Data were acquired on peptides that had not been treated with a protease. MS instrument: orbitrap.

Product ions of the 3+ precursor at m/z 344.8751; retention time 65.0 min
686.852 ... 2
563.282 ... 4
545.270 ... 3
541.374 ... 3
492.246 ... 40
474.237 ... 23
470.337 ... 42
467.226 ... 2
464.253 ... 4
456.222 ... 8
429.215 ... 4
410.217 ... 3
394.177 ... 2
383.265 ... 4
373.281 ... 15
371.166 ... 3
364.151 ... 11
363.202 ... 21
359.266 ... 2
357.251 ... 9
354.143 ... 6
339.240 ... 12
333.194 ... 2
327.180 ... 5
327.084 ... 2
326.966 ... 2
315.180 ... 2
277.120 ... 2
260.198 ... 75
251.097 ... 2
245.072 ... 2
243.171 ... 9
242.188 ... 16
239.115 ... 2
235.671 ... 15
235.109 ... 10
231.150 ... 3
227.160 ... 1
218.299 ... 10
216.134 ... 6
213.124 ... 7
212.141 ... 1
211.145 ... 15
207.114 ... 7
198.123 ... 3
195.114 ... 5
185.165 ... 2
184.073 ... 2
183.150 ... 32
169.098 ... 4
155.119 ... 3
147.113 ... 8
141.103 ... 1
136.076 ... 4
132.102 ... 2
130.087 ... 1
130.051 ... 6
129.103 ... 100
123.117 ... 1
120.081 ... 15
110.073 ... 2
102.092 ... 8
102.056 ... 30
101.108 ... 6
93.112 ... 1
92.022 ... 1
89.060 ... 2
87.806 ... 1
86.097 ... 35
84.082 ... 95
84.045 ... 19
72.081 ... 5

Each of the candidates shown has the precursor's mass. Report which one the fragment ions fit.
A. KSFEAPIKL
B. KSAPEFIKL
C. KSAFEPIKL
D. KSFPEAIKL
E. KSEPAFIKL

Result: A, KSFEAPIKL. Matched b and y ions: 10 for A, 4 for B, 7 for C, 5 for D and 4 for E.

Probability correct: 0.99
What each peak is: 132.102 -> y1, 260.198 -> y2, 373.281 -> y3, 470.337 -> y4, 235.671 -> y4^2, 541.374 -> y5, 216.134 -> b2, 363.202 -> b3, 492.246 -> b4, 563.282 -> b5, 242.188 -> y2-18, 243.171 -> y2-17, 227.160 -> y4-17^2, 198.123 -> b2-18, 474.237 -> b4-18, 545.270 -> b5-18, 101.108 -> a1, 464.253 -> a4, 339.240 -> int(PIK), 364.151 -> int(SFE), 84.045 -> E-18 immonium, 84.082 -> K-17 immonium, 86.097 -> L/I immonium, 102.056 -> E immonium, 120.081 -> F immonium